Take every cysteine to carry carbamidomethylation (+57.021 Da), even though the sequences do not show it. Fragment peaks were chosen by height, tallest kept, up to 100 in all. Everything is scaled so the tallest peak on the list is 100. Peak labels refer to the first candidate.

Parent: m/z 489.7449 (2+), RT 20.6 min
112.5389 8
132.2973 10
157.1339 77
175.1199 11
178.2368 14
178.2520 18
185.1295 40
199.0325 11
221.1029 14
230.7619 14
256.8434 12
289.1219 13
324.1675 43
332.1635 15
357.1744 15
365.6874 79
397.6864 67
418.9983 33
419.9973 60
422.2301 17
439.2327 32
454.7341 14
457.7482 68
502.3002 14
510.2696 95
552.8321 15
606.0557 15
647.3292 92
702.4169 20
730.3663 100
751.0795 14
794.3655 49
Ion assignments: 730.3663 -> y6-CH4SO, 510.2696 -> y4, 647.3292 -> y5, 365.6874 -> y6-CH4SO 2+, 157.1339 -> a2, 457.7482 -> p-CH4SO 2+, 397.6864 -> y6 2+, 794.3655 -> y6, 324.1675 -> y5 2+, 185.1295 -> b2, 439.2327 -> y3, 332.1635 -> b3, 175.1199 -> y1
Likeliest peptide: AIM[Oxidation]HATYR (secure)
Formula: C42H67N13O12S
Bond coverage: 5 of 7
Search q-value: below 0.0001
From protein: Proteasome subunit pbs-5 (pbs-5, Q9XUV0)
Residues: 230-237
Taxon: Caenorhabditis elegans
Precursor neutral mass: 977.475 Da

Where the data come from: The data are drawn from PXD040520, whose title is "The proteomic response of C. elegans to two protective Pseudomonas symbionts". Source species: Caenorhabditis elegans. About 1,500 worms per replicate were lysed with SDS/guanidinium buffer, sonicated with glass beads, reduced, alkylated and digested by SP3. Label-free DDA HCD nanoLC-MS/MS used a 2 h gradient on a 50 cm C18 column with an Orbitrap Fusion Lumos. Recorded for this sample: material: whole body; genotype: wild type; treatment: Escherichia coli OP50 (control); time: 12 h post L4 (young adult); medium: peptone-free medium plates. The protease here was trypsin. Fragmentation: HCD; instrument: Orbitrap Fusion Lumos.